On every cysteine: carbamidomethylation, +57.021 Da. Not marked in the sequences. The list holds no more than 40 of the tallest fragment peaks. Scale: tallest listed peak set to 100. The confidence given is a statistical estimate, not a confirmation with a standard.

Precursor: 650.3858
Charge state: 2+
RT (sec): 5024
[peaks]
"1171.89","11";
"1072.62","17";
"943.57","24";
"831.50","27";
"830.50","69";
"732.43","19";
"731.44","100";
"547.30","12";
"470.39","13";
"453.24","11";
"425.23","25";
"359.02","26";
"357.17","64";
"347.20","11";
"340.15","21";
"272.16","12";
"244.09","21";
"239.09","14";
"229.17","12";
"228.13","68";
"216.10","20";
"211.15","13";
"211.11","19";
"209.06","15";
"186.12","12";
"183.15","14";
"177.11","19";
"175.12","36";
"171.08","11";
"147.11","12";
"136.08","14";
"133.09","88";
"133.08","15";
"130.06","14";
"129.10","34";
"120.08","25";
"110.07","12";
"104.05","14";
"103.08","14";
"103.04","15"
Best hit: LNELVSAILATR
Estimated probability: 99%
PTMs: none
Elemental formula: C57H102N16O18
Mass error: +1.0 ppm
Bonds covered: 6 of 11
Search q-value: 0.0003
Source protein: histidine kinase (NITMOv2_0714, A0A0K2G890)
Residues: 310-321
Taxon: Nitrospira moscoviensis
Precursor neutral mass: 1298.757 Da
Peak assignments:
175.12 → y1
347.20 → y3
731.44 → y7
830.50 → y8
1072.62 → y10
228.13 → b2
357.17 → b3
211.11 → b2-NH3
340.15 → b3-NH3
453.24 → b4-NH3
216.10 → internal NE-CO
244.09 → internal NE

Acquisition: The sample was prepared from Nitrospira moscoviensis. Proteins were digested with trypsin. The instrument in this experiment was Q Exactive.